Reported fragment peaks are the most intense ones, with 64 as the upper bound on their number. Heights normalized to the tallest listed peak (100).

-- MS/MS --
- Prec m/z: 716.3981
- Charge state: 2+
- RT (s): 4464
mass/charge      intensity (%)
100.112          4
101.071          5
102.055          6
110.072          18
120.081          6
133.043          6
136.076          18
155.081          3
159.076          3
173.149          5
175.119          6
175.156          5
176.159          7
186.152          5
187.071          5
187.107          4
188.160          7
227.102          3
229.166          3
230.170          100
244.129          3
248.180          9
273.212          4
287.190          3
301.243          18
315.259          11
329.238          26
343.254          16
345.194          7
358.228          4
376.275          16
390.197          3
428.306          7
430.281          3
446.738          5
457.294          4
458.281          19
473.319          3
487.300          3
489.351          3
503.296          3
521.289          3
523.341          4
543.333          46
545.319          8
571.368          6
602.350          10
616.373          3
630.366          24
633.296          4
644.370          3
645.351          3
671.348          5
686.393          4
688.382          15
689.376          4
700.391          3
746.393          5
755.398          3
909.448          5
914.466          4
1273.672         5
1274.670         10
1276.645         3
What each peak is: y1 at 376.275; y2 at 523.341; b1 at 345.194; b4 at 633.296; b5 at 746.393; b6 at 909.448; immonium F at 120.081; immonium Y at 136.076; intact tag at 230.170
Proposed sequence: (tmt)-DNSSLYFK(tmt)
Conf.: 0.70
Neutral mass: 1430.782 Da

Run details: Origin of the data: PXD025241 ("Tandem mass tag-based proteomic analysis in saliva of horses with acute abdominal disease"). Derived from Equus caballus. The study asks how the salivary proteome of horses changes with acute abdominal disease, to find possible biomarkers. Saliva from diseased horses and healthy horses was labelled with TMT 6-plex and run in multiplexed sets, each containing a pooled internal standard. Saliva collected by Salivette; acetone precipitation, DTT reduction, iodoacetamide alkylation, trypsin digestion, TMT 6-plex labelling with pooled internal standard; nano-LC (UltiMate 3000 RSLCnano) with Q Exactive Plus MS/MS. Conditions of this sample: material: saliva; mixed conditions: acute abdominal disease and healthy horses with pooled internal standard. Digestion: trypsin. Analysis was carried out on Q Exactive Plus.